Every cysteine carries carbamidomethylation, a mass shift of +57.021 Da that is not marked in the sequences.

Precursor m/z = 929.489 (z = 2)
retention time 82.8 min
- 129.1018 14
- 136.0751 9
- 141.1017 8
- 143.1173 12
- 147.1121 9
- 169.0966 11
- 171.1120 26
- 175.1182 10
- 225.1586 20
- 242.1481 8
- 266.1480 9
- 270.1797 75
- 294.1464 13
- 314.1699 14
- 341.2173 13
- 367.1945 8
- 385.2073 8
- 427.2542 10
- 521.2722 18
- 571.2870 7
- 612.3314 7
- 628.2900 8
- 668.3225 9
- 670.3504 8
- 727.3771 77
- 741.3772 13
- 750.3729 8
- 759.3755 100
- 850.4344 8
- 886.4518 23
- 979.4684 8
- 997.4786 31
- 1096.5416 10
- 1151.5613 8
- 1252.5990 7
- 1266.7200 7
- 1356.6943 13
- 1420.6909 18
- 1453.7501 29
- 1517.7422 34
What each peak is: 147.1121 -> y1, 294.1464 -> y2, 521.2722 -> y4, 850.4344 -> y7, 979.4684 -> y8, 1151.5613 -> y10, 1252.5990 -> y11, 1420.6909 -> y13, 1517.7422 -> y14, 759.3755 -> y14++, 171.1120 -> b2, 270.1797 -> b3, 341.2173 -> b4, 129.1018 -> y1-H2O, 1356.6943 -> y13-CH4SO, 1453.7501 -> y14-CH4SO, 727.3771 -> y14-CH4SO++, 750.3729 -> y14-H2O++, 143.1173 -> a2, 141.1017 -> int(AP-CO), 169.0966 -> int(AP), 266.1480 -> int(APP), 367.1945 -> int(PPAT)
Hits:
1) GLVAPPATTAETLDVQM(ox)K | near certain, 99%
Modified residues: oxidation on M17
Chemical formula: C80H136N20O28S
Theoretical neutral mass: 1856.9554 Da
Backbone bonds with an ion: 11 of 17
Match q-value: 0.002
Protein match: Bactericidal permeability-increasing protein (BPI, P17213)
Protein positions: 239-256
Taxon: Homo sapiens
Measured neutral mass: 1856.963 Da
Termini: one end was not made by the enzyme

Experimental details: The sample was prepared from Homo sapiens. Calculus (<10 mg) decalcified with EDTA (Tryps-IN protocol); EDTA supernatant and washed pellet fractions digested with trypsin and Lys-C, C18 StageTip cleanup; LC-MS/MS on Orbitrap Q Exactive Plus. Conditions of this sample: material: dental calculus (archaeological). The protease here was trypsin. Acquisition: HCD on Q Exactive Plus.